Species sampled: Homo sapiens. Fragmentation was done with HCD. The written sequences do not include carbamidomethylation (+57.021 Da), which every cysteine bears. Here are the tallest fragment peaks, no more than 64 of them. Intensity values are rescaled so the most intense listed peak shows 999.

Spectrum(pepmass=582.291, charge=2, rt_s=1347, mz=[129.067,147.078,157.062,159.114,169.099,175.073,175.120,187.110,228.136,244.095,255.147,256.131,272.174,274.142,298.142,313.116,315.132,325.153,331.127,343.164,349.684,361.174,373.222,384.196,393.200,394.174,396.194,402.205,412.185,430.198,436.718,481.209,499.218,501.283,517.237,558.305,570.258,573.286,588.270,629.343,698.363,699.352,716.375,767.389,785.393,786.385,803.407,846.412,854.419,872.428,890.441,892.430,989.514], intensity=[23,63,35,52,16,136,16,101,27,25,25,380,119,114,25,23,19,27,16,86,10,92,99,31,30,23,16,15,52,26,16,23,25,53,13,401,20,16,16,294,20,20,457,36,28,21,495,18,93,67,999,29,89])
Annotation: y1 +R at 175.120 | y2 +P at 272.174 | y3 +T at 373.222 | y4 +Q at 501.283 | y5 +G at 558.305 | y6 +A at 629.343 | y7 +S at 716.375 | y8 +S at 803.407 | y8^2 at 402.205 | y9 +S at 890.441 | y10 +V at 989.514 | b2 +SS at 175.073 | b3 +V at 274.142 | b4 +S at 361.174 | y2-NH3 at 255.147 | y7-H2O at 698.363 | y7-NH3 at 699.352 | y7-H2O^2 at 349.684 | y8-H2O at 785.393 | y8-NH3 at 786.385 | y8-H2O^2 at 393.200 | y9-H2O at 872.428 | y9-H2O^2 at 436.718 | b2-H2O at 157.062 | b3-H2O at 256.131 | b4-H2O at 343.164 | b5-H2O at 430.198 | b7-H2O at 588.270 | a2 at 147.078 | parent-H2O^2 at 573.286 | internal AG at 129.067 | internal SV-CO at 159.114 | internal SV-H2O at 169.099 | internal SV at 187.110
Proposed sequence: SSVSSSAGQTPR 0.99
Formula: C45H78N16O20 | Calculated mass: 1162.5578 Da | Cleavages seen: 10 of 11 | Species: Homo sapiens | Neutral mass: 1162.567 Da | Order not fixed by the main ion series: none